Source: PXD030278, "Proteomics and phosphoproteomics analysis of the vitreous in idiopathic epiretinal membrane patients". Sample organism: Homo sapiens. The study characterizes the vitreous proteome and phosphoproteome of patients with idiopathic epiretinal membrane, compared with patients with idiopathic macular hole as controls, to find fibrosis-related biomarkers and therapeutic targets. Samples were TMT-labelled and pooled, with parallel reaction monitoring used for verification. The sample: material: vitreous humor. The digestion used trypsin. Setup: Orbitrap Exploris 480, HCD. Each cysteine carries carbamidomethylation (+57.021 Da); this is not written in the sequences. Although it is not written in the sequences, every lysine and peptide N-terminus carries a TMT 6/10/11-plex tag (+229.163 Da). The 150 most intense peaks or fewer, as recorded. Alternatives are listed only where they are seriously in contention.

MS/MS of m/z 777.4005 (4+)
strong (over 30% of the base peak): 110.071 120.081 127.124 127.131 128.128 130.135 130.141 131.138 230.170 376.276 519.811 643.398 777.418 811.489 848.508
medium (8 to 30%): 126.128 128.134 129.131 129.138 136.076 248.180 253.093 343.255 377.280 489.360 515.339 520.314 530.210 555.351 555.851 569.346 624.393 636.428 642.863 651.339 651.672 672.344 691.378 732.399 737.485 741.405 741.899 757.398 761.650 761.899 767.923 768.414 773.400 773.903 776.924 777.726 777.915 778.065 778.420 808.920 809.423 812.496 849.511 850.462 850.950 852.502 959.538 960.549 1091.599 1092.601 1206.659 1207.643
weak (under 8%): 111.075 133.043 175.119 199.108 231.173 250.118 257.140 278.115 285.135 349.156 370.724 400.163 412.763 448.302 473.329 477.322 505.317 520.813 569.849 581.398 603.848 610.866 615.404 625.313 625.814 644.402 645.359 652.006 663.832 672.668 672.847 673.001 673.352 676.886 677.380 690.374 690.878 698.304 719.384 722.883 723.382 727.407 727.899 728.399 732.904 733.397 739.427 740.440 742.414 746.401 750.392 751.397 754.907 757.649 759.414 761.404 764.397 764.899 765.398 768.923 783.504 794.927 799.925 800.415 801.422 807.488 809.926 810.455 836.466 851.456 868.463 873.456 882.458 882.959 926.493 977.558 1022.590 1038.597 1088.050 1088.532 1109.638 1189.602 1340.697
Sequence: LVRPEVDVM(ox)CTAFHDNEE(-h2o)TFLK 65%; else LVRPEVDVM(ox)CTAFHDNEET(-h2o)FLK 15%; else LVRPEVDVM(ox)CTAFHDNE(-h2o)ETFLK 5%
Too few site-determining ions to place the modification firmly.
Species: Homo sapiens; Precursor neutral mass: 3105.573 Da
Interpreted peaks (first sequence): 110.071 (imm H), 111.075 (imm H isotope), 120.081 (imm F), 126.128 (reporter), 127.124 (reporter), 127.131 (reporter), 128.128 (reporter), 128.134 (reporter), 129.131 (reporter), 129.138 (reporter), 130.135 (reporter), 130.141 (reporter), 131.138 (reporter), 133.043 (imm C(cam)), 230.170 (intact tag), 231.173 (intact tag isotope), 253.093 (int(HD)), 257.140 (int(FH-CO)), 285.135 (int(FH)), 343.255 (b1), 376.276 (y1), 377.280 (y1 isotope), 400.163 (int(FHD)), 412.763 (b5++), 489.360 (y2), 519.811 (b7++), 520.314 (b7++ isotope), 520.813 (b7++ 2nd isotope), 569.346 (b8++), 569.849 (b8++ isotope), 581.398 (b3-NH3), 636.428 (y3), 642.863 (b9++), 663.832 (y9-NH3++), 672.344 (y9++), 672.668 (b15+++), 672.847 (y9++ isotope), 673.001 (b15+++ isotope), 673.352 (y9++ 2nd isotope), 722.883 (b10++), 723.382 (b10++ isotope), 761.404 (precursor-CH4SO++++), 761.650 (precursor-CH4SO++++ isotope), 761.899 (precursor-CH4SO++++ 2nd isotope), 764.397 (b11-H2O++), 764.899 (b11-H2O++ isotope), 765.398 (b11-H2O++ 2nd isotope), 773.400 (b11++), 773.903 (b11++ isotope), 800.415 (b12-NH3++), 807.488 (b5-NH3), 808.920 (b12++), 809.423 (b12++ isotope), 809.926 (b12++ 2nd isotope), 848.508 (y5), 849.511 (y5 isotope), 873.456 (b13-H2O++), 882.458 (b13++), 882.959 (b13++ isotope), 959.538 (y6-H2O), 960.549 (y6-H2O isotope), 977.558 (y6), 1091.599 (y7), 1092.601 (y7 isotope), 1189.602 (y8-NH3)